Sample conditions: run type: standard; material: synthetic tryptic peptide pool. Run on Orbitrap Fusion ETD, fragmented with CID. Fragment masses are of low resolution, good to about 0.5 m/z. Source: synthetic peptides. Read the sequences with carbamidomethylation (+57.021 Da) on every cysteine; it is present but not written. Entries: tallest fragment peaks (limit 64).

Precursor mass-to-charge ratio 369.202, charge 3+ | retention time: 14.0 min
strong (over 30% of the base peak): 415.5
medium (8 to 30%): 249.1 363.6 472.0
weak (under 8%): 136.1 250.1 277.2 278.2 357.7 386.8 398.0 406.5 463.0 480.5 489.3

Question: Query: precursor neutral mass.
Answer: The m/z less the proton mass (1.00728), all multiplied by 3, is 1104.584 Da.

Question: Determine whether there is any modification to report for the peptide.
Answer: No, none.

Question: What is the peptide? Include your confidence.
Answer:
  YLGHRFQGK | very strong

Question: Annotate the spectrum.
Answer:
* 249.1 = a2
* 277.2 = b2
* 363.6 = p-H2O(3+)
* 386.8 = y6(2+)
* 415.5 = y7(2+)
* 472.0 = y8(2+)